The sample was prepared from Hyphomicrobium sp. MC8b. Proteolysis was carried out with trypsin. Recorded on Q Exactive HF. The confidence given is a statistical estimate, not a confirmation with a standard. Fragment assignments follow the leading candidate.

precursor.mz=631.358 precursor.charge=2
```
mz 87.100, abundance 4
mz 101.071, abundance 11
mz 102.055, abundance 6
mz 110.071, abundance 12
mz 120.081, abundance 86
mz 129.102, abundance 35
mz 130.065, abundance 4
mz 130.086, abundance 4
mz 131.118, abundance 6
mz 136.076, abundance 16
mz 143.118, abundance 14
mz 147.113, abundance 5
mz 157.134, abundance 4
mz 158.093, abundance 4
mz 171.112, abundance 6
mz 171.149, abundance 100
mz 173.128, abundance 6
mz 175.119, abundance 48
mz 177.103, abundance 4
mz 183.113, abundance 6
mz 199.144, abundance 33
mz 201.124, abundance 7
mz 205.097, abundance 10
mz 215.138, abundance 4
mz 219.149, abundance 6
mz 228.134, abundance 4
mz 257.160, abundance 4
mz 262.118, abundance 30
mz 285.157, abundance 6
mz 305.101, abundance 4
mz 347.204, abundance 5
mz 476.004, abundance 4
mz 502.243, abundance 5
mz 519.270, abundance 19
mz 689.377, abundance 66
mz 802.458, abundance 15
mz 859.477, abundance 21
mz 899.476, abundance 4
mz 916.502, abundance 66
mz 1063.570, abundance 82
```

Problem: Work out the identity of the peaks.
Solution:
y1 +R: 175.12
y4 +NMV: 519.27
y6 +GI: 689.38
y7 +L: 802.46
y8 +G: 859.48
y9 +G: 916.50
y10 +F: 1063.57
b2 +VV: 199.14
y1-NH3: 158.09
y2-NH3: 257.16
y4-NH3: 502.24
y9-NH3: 899.48
a2: 171.15
internal GL-CO: 143.12
internal GL: 171.11
internal FG-CO: 177.10
internal FG: 205.10
internal IN: 228.13
internal FGG: 262.12
internal GIN: 285.16
imm F: 120.08

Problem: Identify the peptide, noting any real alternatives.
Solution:
1) VVFGGLGINMVR | 0.99

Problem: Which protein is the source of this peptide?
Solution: Pimeloyl-ACP methyl ester carboxylesterase (SAMN04488557_0205, A0A1I7MTZ6, Hyphomicrobium facile), residues 123 to 134; number of other genes with the same peptide: 1.

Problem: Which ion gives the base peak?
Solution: The ion a2 gives the peak at m/z 171.149; it corresponds to the first 2 residues (VV), charge 1+, minus CO.

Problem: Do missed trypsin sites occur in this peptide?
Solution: Missed sites: 0.

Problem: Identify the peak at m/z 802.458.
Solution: The peak at m/z 802.458 is assigned to y7, which represents the last 7 residues (LGINMVR), charge 1+.